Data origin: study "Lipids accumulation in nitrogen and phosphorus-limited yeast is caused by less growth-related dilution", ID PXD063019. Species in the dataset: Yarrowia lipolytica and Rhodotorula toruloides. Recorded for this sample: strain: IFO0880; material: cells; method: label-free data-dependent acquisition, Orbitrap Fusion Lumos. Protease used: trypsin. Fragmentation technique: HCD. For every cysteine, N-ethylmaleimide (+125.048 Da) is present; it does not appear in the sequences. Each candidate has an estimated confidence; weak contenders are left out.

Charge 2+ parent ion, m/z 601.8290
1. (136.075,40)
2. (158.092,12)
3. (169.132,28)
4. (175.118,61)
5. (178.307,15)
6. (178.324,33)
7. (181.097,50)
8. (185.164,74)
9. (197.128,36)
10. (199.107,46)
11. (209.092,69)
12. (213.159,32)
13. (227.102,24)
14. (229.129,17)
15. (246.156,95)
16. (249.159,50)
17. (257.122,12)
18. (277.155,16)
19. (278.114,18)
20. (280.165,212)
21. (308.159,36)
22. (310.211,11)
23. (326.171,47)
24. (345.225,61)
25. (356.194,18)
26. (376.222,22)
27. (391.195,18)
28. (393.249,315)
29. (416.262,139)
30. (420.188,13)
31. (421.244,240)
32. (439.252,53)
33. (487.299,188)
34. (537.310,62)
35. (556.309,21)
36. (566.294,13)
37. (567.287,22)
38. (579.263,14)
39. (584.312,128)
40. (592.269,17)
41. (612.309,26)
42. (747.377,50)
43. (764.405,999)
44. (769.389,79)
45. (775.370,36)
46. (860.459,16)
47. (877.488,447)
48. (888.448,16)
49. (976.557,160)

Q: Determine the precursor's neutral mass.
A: Taking the proton mass 1.00728 off the m/z and then multiplying by 2 gives 1201.643 Da.

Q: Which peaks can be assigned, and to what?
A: 175.118 y1 +R, 246.156 y2 +A, 345.225 y3 +V, 416.262 y4 +A, 487.299 y5 +A, 764.405 y7 +YN, 877.488 y8 +L, 976.557 y9 +V, 537.310 y10++ +P, 227.102 b2 +EP, 326.171 b3 +V, 439.252 b4 +L, 158.092 y1-NH3, 229.129 y2-NH3, 747.377 y7-NH3, 860.459 y8-NH3, 209.092 b2-H2O, 308.159 b3-H2O, 421.244 b4-H2O, 584.312 b5-H2O, 769.389 b7-H2O, 199.107 a2, 169.132 PV-CO internal, 185.164 VL-CO internal, 197.128 PV internal, 213.159 VL internal, 249.159 LY-CO internal, 257.122 NAA internal, 277.155 LY internal, 278.114 YN internal, 310.211 PVL internal, 356.194 NAAV internal, 376.222 VLY internal, 391.195 LYN internal, 420.188 YNAA internal, 136.075 imm. Y

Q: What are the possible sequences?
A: EPVLYNAAVAR (almost certain, 99%)